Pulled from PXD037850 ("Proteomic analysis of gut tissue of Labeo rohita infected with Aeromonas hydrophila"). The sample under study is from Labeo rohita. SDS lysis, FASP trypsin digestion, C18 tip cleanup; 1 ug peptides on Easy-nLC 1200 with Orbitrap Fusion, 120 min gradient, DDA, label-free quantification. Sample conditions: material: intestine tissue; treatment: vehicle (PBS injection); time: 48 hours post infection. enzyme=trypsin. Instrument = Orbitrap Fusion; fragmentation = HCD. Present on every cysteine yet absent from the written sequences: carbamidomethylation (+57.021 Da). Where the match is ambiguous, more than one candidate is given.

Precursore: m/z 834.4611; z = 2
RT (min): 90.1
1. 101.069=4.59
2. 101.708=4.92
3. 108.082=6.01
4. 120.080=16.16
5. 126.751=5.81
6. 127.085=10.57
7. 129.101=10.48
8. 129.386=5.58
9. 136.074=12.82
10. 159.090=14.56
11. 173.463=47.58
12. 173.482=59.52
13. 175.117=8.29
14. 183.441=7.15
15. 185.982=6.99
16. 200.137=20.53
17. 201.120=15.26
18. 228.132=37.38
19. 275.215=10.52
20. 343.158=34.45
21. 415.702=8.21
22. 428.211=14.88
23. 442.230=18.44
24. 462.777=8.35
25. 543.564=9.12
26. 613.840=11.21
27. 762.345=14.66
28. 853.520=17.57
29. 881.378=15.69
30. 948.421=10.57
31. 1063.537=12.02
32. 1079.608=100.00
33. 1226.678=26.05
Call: NIDVFPEPVAIANLR
Probability correct: 90%
Modifications: none; Elemental formula: C76H122N20O22; Precursor error: +2.0 ppm
Labelled peaks:
  120.080 immonium F
  175.117 y1
  200.137 a2
  228.132 b2
  343.158 b3
  442.230 b4
  613.840 y11^2
  853.520 y8
  1079.608 y10
  1226.678 y11